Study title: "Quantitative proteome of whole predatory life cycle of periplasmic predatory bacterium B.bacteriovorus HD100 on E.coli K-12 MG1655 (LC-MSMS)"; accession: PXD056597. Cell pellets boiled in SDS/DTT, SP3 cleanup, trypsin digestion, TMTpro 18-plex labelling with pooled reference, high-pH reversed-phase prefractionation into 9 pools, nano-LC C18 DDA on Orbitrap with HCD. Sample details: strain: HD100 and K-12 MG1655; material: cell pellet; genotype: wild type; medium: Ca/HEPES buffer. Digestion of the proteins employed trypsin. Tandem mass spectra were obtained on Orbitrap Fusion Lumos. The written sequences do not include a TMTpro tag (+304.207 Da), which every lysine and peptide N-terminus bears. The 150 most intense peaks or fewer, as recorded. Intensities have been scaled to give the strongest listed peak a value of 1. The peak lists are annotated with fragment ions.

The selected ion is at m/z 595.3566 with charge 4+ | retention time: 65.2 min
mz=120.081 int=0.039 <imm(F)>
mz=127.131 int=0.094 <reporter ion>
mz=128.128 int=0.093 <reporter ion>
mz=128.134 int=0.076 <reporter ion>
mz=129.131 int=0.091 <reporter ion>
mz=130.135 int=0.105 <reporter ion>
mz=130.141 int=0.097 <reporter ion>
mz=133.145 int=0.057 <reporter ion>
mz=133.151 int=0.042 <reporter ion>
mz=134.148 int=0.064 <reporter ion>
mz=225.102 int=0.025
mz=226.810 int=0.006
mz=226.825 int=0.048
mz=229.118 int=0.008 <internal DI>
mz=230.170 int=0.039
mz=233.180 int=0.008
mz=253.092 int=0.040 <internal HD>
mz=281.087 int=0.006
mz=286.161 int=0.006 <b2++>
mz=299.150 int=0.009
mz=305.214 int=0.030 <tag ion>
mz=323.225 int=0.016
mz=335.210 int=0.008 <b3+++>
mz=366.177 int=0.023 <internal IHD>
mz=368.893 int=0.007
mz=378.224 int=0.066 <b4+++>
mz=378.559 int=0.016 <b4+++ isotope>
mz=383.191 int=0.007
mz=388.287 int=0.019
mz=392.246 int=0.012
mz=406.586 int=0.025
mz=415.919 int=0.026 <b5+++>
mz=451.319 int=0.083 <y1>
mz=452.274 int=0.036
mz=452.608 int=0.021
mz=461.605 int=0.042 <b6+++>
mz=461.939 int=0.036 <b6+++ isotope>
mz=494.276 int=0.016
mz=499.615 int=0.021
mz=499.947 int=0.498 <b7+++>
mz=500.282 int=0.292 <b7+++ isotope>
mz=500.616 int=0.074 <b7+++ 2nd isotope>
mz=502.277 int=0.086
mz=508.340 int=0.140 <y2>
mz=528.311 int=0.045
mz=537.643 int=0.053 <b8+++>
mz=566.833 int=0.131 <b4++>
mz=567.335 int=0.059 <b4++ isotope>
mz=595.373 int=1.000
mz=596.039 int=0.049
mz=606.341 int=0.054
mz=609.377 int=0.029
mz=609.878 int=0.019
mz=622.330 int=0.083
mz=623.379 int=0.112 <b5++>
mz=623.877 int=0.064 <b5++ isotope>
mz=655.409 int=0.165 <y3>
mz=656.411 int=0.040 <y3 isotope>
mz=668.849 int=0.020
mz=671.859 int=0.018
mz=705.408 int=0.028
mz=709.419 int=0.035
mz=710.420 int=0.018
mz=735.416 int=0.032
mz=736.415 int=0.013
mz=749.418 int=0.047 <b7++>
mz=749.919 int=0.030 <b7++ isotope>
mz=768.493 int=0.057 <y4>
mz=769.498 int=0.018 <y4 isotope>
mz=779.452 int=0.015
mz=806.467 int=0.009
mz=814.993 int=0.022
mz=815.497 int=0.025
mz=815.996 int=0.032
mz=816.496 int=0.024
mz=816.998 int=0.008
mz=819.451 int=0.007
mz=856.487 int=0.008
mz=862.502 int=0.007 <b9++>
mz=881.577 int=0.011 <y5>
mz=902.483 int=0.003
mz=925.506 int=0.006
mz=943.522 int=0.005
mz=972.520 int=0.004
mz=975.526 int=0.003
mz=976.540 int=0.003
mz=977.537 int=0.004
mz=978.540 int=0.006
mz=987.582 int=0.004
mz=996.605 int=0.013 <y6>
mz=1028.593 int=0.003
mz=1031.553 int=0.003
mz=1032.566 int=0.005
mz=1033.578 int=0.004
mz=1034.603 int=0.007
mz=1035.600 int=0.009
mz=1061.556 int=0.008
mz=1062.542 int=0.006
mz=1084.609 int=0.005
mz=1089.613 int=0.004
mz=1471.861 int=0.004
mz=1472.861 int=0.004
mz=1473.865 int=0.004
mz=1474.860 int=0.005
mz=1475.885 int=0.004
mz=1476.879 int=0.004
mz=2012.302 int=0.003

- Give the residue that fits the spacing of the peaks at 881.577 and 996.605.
  The spacing comes out at 115.028. That corresponds to aspartate (D), residue mass 115.027.

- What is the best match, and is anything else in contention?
  HEKEIHDILFGK
Confidence: 0.99

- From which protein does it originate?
  Microcin C7 self-immunity protein (mccF, Q6MLQ7), residues 143 to 154.

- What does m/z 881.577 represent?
  m/z 881.577 = y5; the last 5 residues (ILFGK), charge 1+.